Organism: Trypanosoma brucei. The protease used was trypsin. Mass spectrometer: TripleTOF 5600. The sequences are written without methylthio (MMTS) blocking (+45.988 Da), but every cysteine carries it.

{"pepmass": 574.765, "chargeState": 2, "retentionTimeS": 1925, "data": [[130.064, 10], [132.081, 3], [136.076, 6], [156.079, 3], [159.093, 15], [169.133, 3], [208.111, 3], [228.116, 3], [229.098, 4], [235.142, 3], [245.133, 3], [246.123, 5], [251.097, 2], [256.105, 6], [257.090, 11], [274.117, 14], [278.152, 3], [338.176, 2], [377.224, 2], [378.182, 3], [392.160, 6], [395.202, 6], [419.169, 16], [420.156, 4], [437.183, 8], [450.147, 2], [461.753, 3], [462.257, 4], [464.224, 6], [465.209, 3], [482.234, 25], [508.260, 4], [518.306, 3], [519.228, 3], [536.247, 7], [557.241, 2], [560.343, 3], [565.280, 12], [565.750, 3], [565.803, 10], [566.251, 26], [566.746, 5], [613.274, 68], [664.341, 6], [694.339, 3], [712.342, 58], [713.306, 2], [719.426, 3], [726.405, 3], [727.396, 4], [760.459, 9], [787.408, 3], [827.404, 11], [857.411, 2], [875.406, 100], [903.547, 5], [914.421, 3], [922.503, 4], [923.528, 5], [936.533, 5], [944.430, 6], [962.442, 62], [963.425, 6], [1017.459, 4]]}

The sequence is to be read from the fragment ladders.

Converting the precursor at m/z 574.765 (2+) to neutral mass gives 1147.515 Da.

Start at 19.018 (water plus a proton) and follow the y series from the C-terminus:
y2 338.176: +319.158 = a mass that would fit R + Y
y3 395.202: +57.026 = G
y4 482.234: +87.032 = S
y5 613.274: +131.040 = M
y6 712.342: +99.068 = V
y7 875.406: +163.064 = Y
y8 962.442: +87.036 = S
From the last y ion up to MH+: 186.08 = W

Start at 1.007 (a proton) and follow the b series from the N-terminus:
b2 274.117: +273.110 = a mass that would fit S + W
b3 437.183: +163.066 = Y
b4 536.247: +99.064 = V

Partial sequence: WSYVMSG<319.158>.

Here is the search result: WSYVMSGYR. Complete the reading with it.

Gap 319.158 -> YR (319.164)
Total: 1147.512 Da calculated, 1147.515 Da from the precursor.

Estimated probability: 0.99
Peak annotations: 875.406 is y7, 613.274 is y5, 962.442 is y8, 712.342 is y6, 566.251 is p-NH3++, 482.234 is y4, 419.169 is b3-H2O, 159.093 is immonium W, 274.117 is b2, 437.183 is b3, 536.247 is b4, 136.076 is immonium Y, 464.224 is y4-H2O, 256.105 is b2-H2O, 395.202 is y3, 944.430 is y8-H2O, 246.123 is a2, 566.746 is p-NH3++ 13C, 508.260 is a4, 565.750 is p-H2O++, 465.209 is y4-NH3, 694.339 is y6-H2O, 338.176 is y2, 251.097 is internal SY